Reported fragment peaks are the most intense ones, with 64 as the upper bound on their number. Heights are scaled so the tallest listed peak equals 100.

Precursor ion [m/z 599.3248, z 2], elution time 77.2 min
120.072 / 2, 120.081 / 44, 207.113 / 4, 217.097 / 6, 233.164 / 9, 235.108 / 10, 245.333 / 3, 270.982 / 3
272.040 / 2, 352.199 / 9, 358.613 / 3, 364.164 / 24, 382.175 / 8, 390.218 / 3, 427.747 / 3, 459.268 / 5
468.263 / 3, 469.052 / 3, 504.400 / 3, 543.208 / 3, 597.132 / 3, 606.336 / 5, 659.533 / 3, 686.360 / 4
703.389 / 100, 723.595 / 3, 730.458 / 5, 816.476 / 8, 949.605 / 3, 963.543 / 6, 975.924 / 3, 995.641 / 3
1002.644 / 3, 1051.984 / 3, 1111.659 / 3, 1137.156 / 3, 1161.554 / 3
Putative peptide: FSFIPFGGGLR [near certain]
Modifications: none; Molecular formula: C59H84N14O13; Mass error: +0.7 ppm; Explained intensity: 75%; Cleavages seen: 5 of 10; Observed mass: 1196.635 Da; Residues the ladder does not order: F1-S2, G7-R11
Marked peaks: 120.081 [immonium F], 207.113 [a2+], 217.097 [b2-H2O+], 235.108 [b2+], 352.199 [y7++], 364.164 [b3-H2O+], 382.175 [b3+], 459.268 [y5+], 606.336 [y6+], 686.360 [y7-NH3+], 703.389 [y7+], 816.476 [y8+], 963.543 [y9+]

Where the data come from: Sampled organism(s): Mus musculus. Sample details: strain: CD-1 IGS. The proteins had been digested by trypsin. Instrument: Orbitrap Fusion.